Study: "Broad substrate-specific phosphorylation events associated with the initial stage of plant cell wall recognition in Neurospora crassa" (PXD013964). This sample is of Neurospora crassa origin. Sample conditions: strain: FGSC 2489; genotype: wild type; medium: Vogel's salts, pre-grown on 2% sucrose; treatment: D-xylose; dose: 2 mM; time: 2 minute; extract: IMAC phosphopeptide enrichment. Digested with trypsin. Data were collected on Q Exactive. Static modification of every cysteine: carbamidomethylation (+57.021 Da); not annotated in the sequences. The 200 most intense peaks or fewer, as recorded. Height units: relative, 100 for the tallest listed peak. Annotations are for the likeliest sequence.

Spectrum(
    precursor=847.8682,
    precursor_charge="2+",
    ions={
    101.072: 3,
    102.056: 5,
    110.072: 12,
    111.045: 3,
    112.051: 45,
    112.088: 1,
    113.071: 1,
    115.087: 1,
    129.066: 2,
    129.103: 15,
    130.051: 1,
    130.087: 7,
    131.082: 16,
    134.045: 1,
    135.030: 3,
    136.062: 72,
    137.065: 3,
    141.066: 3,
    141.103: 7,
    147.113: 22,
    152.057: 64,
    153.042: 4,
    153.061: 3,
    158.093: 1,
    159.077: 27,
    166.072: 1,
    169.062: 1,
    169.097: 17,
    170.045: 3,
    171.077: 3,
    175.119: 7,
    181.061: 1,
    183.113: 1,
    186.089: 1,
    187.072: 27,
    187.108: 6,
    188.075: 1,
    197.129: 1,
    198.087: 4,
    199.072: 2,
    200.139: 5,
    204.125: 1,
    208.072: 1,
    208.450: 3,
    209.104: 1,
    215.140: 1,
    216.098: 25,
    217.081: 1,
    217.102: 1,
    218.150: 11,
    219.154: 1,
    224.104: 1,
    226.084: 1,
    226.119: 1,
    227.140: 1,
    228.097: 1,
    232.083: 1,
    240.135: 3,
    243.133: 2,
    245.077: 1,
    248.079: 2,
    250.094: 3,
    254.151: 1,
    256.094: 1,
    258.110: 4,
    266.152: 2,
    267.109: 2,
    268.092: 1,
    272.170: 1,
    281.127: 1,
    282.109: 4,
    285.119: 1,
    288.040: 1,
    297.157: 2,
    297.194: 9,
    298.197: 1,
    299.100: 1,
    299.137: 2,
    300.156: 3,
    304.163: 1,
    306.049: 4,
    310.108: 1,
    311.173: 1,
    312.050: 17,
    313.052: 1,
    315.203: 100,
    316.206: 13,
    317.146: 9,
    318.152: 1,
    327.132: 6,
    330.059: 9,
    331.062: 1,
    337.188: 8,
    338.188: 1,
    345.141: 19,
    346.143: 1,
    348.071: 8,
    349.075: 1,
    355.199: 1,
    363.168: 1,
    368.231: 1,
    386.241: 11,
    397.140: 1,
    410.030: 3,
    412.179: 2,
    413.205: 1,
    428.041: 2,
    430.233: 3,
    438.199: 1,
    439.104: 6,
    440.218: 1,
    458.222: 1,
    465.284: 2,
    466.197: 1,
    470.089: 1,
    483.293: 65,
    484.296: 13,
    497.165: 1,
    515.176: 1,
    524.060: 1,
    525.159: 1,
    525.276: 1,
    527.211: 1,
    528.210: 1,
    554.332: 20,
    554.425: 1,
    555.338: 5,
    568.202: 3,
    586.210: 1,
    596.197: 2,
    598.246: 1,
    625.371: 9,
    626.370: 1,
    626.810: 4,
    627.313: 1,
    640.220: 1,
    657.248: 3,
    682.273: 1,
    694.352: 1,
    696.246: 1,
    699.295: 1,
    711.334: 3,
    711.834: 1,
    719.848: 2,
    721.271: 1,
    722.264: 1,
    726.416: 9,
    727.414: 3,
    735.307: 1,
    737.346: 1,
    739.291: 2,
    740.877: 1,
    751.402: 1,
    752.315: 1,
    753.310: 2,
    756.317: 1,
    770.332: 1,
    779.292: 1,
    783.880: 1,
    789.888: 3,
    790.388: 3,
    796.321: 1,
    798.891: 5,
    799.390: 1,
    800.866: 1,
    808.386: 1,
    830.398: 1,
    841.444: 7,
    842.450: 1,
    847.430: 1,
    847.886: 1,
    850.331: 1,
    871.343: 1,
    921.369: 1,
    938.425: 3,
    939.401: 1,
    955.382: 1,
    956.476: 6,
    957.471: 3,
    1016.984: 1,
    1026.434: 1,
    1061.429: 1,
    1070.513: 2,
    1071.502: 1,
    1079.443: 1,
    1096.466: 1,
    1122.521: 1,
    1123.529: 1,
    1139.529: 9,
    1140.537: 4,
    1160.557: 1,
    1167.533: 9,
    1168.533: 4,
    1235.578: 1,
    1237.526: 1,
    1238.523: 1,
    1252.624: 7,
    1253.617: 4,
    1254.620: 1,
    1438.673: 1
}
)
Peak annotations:
147.113 → y1
218.150 → y2
315.203 → y3
386.241 → y4
483.293 → y5
554.332 → y6
625.371 → y7
726.416 → y8
841.444 → y9
956.476 → y10
1070.513 → y11
159.077 → b2
216.098 → b3
345.141 → b4
458.222 → b5
129.103 → y1-18
130.087 → y1-17
200.139 → y2-18
297.194 → y3-18
368.231 → y4-18
355.199 → y8-17^2
1139.529 → y12-98
1252.624 → y13-98
626.810 → y13-98^2
1438.673 → y15-98
719.848 → y15-98^2
141.066 → b2-18
198.087 → b3-18
327.132 → b4-18
440.218 → b5-18
756.317 → b8-98
871.343 → b9-98
131.082 → a2
317.146 → a4
430.233 → a5
101.072 → AG-28 internal
129.066 → AG internal
141.103 → AP-28 internal
169.062 → GE-18 internal
169.097 → AP internal
187.072 → GE internal
199.072 → DT-18 internal
215.140 → EI-28 internal
217.081 → DT internal
240.135 → AAP internal
243.133 → EI internal
258.110 → AGE internal
266.152 → PAP internal
300.156 → GEI internal
311.173 → AAPA internal
337.188 → APAP internal
102.056 → imm. E
188.075 → GE internal M+1
217.102 → b3 M+1
219.154 → y2 M+1
298.197 → y3-18 M+1
316.206 → y3 M+1
318.152 → a4 M+1
338.188 → APAP internal M+1
346.143 → b4 M+1
484.296 → y5 M+1
555.338 → y6 M+1
626.370 → y7 M+1
627.313 → y13-98^2 M+1
727.414 → y8 M+1
842.450 → y9 M+1
957.471 → y10 M+1
1140.537 → y12-98 M+1
1253.617 → y13-98 M+1
1254.620 → y13-98 M+2
Peptide call: SAGEIS(+79.97)NDDTAAPAPAK
Confidence: 99%
Modified residues: phosphorylation on S6; Monoisotopic mass: 1693.7196 Da; Mass error: +1.3 ppm; Explained intensity: 58%; Species: Neurospora crassa; Residues the ladder does not order: S1-A2